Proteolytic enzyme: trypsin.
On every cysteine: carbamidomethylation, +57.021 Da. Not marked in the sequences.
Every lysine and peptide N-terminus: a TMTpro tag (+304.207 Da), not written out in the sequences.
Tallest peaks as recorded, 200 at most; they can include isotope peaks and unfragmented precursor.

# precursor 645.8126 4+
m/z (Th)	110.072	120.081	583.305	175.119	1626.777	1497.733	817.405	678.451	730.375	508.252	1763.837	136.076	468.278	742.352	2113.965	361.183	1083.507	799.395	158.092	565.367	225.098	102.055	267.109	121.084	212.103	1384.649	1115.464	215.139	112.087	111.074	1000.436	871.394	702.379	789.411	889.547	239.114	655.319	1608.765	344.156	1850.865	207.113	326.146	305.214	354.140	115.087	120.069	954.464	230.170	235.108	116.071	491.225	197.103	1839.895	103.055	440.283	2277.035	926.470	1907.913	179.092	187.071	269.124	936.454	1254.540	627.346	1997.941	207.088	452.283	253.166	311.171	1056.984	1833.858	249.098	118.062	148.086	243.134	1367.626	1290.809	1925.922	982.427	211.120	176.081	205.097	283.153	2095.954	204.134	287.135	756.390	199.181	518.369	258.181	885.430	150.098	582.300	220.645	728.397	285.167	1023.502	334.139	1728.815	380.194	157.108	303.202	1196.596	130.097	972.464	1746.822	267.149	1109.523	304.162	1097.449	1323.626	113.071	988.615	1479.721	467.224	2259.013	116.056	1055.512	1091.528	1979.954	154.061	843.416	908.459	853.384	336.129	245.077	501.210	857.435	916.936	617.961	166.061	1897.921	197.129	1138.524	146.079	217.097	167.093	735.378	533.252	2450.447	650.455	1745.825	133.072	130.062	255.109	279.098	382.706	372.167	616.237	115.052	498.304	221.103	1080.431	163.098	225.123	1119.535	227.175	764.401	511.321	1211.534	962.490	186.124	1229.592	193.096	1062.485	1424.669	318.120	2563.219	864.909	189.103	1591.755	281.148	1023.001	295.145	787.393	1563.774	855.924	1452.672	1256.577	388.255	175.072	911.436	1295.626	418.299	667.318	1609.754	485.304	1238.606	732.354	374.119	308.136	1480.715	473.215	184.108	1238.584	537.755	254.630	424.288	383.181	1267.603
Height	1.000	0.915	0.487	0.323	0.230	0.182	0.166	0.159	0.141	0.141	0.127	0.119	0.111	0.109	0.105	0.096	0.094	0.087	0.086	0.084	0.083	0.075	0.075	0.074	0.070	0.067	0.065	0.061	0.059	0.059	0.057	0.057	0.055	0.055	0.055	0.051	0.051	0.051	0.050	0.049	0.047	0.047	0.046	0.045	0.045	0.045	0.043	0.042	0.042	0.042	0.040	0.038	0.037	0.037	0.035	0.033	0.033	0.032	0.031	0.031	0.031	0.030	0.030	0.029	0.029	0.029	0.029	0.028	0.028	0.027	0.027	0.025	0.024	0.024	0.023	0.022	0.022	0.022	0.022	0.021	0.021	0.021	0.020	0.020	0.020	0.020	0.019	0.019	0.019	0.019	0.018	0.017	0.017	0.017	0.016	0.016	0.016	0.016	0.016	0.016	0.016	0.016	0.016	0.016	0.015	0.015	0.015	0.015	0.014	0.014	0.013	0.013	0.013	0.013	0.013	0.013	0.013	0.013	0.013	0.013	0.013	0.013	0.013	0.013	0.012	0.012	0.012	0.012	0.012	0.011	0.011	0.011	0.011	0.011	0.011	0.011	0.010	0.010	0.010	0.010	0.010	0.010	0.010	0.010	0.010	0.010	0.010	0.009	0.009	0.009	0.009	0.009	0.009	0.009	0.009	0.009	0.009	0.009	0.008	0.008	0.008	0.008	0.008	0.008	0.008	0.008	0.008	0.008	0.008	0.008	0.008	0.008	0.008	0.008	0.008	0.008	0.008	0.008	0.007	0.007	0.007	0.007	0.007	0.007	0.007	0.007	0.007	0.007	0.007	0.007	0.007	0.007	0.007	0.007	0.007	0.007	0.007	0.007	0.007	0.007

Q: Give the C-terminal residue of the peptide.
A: Arginine (R)

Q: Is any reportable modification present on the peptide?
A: Negative.

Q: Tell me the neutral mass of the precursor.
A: Using (m/z − 1.00728) × 4, the mass is 2579.221 Da.

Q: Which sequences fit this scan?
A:
1. YDFSHEILRDEESFFGER, secure, 99%

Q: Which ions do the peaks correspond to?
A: imm E (102.055), imm H (110.072), imm H isotope (111.074), imm R-NH3 (112.087), imm F (120.081), imm F isotope (121.084), imm Y (136.076), y1-H2O+ (157.108), y1-NH3+ (158.092), y1+ (175.119), int(GE) (187.071), int(SH-CO) (197.103), int(IL-CO) (199.181), int(FG) (205.097), int(SH-H2O) (207.088), int(FS-CO) (207.113), int(EI-CO) (215.139), int(FS-H2O) (217.097), int(SH) (225.098), int(EI-H2O) (225.123), int(IL) (227.175), int(FS) (235.108), int(HE-CO) (239.114), int(EI) (243.134), int(DE) (245.077), int(HE-H2O) (249.098), y4++ (254.630), int(HE) (267.109), int(FF-CO) (267.149), y2-NH3+ (287.135), int(FF) (295.145), y2+ (304.162), tag ion (305.214), int(FGE) (334.139), int(SHE-H2O) (336.129), y3-NH3+ (344.156), int(SHE) (354.140), y3+ (361.183), int(FSH) (372.167), int(DEE) (374.119), int(HEI) (380.194), a1+ (440.283), int(SHEI) (467.224), b1+ (468.278), y4-NH3+ (491.225), int(ILRD) (498.304), int(FSHE) (501.210), y4+ (508.252), b6-H2O++ (533.252), b2+ (583.305), y5+ (655.319), a3+ (702.379), b3+ (730.375), y6+ (742.352), a4+ (789.411), b4-H2O+ (799.395), b4+ (817.405), y7-H2O+ (853.384), y7+ (871.394), b12-NH3++ (911.436), y15-H2O++ (916.936), a5+ (926.470), b5-H2O+ (936.454), b5+ (954.464), y8-H2O+ (982.427), y8+ (1000.436), a6+ (1055.512), y17++ (1056.984), b6+ (1083.507), y9-H2O+ (1097.449), y9+ (1115.464), b7+ (1196.596), y10-NH3+ (1254.540), y11-NH3+ (1367.626), y11+ (1384.649), y12-H2O+ (1479.721), y12-H2O+ isotope (1480.715), y12+ (1497.733), b10-NH3+ (1563.774), y13-H2O+ (1608.765), y13+ (1626.777), y14-H2O+ (1745.825), y14-NH3+ (1746.822), y14+ (1763.837), y15+ (1850.865), a13+ (1897.921), b13-H2O+ (1907.913), b13+ (1925.922), y16+ (1997.941), y17-NH3+ (2095.954)

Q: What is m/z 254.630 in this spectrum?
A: You are looking at y4++ at m/z 254.630, which corresponds to the last 4 residues (FGER), charge 2+.

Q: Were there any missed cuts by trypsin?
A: Cleavage did not occur after R9; the total is 1.

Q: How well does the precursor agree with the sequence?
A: That is an error of -1.6 ppm, since the calculated m/z is 645.8136.

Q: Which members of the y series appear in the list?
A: y1, y2, y3, y4, y5, y6, y7, y8, y9, y11, y12, y13, y14, y15, y16 and y17.